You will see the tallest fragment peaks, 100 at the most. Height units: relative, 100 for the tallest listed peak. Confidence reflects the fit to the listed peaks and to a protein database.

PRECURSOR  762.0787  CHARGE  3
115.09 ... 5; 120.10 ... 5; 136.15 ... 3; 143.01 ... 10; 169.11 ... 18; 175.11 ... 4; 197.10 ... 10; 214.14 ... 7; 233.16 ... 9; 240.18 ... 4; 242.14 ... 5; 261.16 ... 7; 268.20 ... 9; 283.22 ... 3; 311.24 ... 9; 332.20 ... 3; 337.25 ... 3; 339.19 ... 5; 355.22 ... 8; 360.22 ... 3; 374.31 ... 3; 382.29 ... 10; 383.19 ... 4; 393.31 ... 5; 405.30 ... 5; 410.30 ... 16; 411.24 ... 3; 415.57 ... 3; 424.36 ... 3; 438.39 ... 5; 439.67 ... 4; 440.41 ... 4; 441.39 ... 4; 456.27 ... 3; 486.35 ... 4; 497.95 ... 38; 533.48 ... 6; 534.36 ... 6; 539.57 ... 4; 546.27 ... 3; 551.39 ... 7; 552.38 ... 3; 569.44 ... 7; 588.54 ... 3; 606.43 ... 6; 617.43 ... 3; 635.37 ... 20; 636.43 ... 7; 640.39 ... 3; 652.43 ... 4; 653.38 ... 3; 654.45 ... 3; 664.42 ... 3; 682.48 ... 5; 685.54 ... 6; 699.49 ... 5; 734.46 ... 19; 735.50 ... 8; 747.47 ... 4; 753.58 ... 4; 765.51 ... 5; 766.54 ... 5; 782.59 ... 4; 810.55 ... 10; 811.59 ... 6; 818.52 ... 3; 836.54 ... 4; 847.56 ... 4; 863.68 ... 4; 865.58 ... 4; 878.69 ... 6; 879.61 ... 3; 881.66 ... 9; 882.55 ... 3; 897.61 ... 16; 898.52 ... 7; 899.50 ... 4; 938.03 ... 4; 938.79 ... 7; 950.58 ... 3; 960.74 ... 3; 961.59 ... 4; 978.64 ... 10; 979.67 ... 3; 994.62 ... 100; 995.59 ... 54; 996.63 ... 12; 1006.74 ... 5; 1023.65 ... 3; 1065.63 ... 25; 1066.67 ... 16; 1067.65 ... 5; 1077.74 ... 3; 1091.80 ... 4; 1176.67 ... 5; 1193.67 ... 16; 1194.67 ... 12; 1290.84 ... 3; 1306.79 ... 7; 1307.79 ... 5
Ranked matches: {"AAAPVPVGTTLLQAPYVTETER": 0.99}
PTMs: none
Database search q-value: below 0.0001
Source protein: Uncharacterized protein (TGME49_293540, A0A125YQW3)
Taxon: Toxoplasma gondii
What each peak is:
immonium Y	136.15
b2	143.01
y1	175.11
b3	214.14
b4	311.24
a5	382.29
y3	405.30
b5	410.30
b5 13C	411.24
y8(2+)	497.95
b7	606.43
y5	635.37
y5 13C	636.43
y6	734.46
y6 13C	735.50
b10-H2O	847.56
b10	865.58
y7	897.61
y7 13C	898.52
y17(2+)	938.03
b11	978.64
b11 13C	979.67
y8	994.62
y8 13C	995.59
y9	1065.63
y9 13C	1066.67
b12	1091.80
y10-NH3	1176.67
y10	1193.67
y10 13C	1194.67
b14	1290.84
y11	1306.79
y11 13C	1307.79

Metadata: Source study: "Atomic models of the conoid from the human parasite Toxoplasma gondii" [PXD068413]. Sample origin: Toxoplasma gondii. Proteolytic enzyme: trypsin. MS/MS acquired on Orbitrap Eclipse. Fragment m/z values are accurate only to about 0.5.